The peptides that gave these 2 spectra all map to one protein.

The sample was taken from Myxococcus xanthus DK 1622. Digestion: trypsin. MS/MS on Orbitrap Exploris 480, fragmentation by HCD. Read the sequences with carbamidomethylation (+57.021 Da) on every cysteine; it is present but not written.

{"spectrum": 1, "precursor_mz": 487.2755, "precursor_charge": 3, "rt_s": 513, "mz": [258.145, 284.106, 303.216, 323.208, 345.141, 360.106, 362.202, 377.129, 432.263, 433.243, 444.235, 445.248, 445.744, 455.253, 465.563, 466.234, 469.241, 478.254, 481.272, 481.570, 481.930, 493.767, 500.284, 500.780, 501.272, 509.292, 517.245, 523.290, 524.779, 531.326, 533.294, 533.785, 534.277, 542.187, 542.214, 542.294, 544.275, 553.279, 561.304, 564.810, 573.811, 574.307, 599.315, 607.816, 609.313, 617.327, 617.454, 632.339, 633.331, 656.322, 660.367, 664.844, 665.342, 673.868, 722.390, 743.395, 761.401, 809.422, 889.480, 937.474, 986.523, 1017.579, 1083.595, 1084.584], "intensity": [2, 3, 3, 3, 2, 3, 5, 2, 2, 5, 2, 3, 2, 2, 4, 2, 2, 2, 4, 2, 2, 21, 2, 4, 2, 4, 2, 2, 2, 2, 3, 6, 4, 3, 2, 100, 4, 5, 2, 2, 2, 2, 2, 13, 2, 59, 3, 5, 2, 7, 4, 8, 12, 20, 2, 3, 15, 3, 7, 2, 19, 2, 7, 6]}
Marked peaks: y2 +RK = 303.216; y3 +E = 432.263; y4 +V = 531.326; y5 +E = 660.367; y6 +T = 761.401; y8 +QK = 1017.579; y8^2 = 509.292; y9^2 +E = 573.811; y10^2 +S = 617.327; y11^2 +L = 673.868; y6-H2O = 743.395; y8-H2O^2 = 500.284; y8-NH3^2 = 500.780; y9-H2O^2 = 564.810; y11-NH3^2 = 665.342; p-H2O^3 = 481.272; internal SEQ = 345.141
Leading candidate: LLSEQKTEVERK - high, 99%
Likely also present: MNMPPKEAQASQK (3+), giving y3 = 362.202; y4 = 433.243; y5 = 561.304; y6 = 632.339; y8 = 889.480; y9 = 986.523

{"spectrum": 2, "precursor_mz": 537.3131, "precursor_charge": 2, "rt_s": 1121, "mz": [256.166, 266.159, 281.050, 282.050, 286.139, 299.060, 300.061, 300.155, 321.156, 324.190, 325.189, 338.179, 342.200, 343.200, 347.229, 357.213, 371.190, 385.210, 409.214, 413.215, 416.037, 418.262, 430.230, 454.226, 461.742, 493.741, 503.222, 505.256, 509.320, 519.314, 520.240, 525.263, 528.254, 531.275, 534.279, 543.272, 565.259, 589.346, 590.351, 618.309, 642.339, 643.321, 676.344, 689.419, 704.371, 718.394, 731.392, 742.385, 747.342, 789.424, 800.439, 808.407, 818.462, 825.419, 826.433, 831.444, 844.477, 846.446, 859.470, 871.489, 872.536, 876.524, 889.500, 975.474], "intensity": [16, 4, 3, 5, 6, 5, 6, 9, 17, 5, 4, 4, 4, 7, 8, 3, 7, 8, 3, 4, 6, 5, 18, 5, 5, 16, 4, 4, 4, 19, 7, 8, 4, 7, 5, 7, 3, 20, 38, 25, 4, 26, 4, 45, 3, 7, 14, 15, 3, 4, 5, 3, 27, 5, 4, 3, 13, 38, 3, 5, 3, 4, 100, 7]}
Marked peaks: y3 +VTK = 347.229; y4 +A = 418.262; y5 +T = 519.314; y6 +A = 590.351; y7 +V = 689.419; y8 +E = 818.462; y9 +A = 889.500; b3 +AIA = 256.166; b4 +E = 385.210; y9-H2O = 871.489; a4 = 357.213; internal AEV = 300.155; internal VATA = 343.200; internal AEVA = 371.190
Leading candidate: AIAEVATAVTK - high, 99%

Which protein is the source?
histidine kinase (MXAN_0712, Q1DEE3).